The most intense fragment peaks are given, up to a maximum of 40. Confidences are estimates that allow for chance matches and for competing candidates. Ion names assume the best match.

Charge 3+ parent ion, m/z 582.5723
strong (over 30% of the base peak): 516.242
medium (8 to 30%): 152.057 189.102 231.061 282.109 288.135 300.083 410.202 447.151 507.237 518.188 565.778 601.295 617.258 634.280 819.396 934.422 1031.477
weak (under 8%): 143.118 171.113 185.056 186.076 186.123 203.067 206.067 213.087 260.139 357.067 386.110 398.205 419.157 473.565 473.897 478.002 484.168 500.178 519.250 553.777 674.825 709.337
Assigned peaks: 143.118 [AV-CO internal], 171.113 [AV internal], 186.123 [GK internal], 203.067 [a2], 213.087 [PD internal], 231.061 [b2], 300.083 [b3-H3PO4], 386.110 [S(+79.97)FA internal], 398.205 [PDGK internal], 410.202 [y7^2], 447.151 [b4-H3PO4], 507.237 [y9-H2O^2], 516.242 [y9^2], 518.188 [b5-H3PO4], 519.250 [y4], 565.778 [y10^2], 601.295 [y11^2], 617.258 [b6-H3PO4], 634.280 [y5], 674.825 [y12^2], 709.337 [y13-H3PO4^2], 819.396 [y7], 934.422 [y8], 1031.477 [y9]
What it could be:
  DDS(+79.97)FAVPDGKDENTR (99%)
Calculated mass: 1744.6941 Da
Explained intensity: 77%
Neutral mass: 1744.695 Da
Order not shown by the fragments: G9-K10, E12-R15

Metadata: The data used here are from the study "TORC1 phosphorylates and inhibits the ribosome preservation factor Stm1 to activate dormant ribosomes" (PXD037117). The study's record names Saccharomyces cerevisiae and Homo sapiens. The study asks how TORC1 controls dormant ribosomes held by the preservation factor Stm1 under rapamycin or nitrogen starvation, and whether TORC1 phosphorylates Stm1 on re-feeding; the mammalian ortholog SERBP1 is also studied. Experimental condition: extract: phosphopeptides (Fe(III)-IMAC enrichment). The mass spectrometer was Orbitrap Fusion Lumos.